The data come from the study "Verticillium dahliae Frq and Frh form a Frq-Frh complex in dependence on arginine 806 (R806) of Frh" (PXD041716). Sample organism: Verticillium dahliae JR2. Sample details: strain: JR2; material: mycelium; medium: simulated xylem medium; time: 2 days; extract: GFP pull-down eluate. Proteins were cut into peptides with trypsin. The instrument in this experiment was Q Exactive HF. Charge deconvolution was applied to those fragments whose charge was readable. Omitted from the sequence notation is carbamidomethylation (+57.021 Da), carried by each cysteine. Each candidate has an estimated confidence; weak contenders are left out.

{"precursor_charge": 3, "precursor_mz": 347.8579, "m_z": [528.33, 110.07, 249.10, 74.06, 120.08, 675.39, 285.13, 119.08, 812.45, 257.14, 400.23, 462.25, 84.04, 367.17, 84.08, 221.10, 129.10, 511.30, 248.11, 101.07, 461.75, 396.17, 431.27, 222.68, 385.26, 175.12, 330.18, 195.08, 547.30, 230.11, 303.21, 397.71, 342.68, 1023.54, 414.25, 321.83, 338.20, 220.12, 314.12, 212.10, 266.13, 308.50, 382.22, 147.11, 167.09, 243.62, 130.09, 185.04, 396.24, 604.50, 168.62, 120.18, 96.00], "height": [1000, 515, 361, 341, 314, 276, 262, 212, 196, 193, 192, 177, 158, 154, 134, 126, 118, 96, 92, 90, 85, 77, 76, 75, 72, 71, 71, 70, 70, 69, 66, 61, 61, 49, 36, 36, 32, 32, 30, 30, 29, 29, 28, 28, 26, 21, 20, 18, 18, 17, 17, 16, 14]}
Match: TQHFPQRK [confident]
PTMs: none
Molecular formula: C46H72N16O12
Calculated monoisotopic mass: 1040.5516 Da
Intensity explained: 69%
Backbone bonds with an ion: 6 of 7
Stretches of unproven order: T1-Q2
Marked peaks: 74.06 is y1++, 84.04 is imm. Q-NH3, 84.08 is imm. K-NH3, 101.07 is imm. Q, 110.07 is imm. H, 120.08 is imm. F, 129.10 is y1-H2O, 130.09 is y1-NH3, 147.11 is y1, 212.10 is b2-H2O, 230.11 is b2, 257.14 is int(HF-CO), 266.13 is int(QH), 285.13 is int(HF), 303.21 is y2, 338.20 is y5++, 367.17 is b3, 382.22 is int(PQR), 414.25 is y3-NH3, 431.27 is y3, 462.25 is y7-NH3++, 511.30 is y4-NH3, 528.33 is y4, 675.39 is y5, 812.45 is y6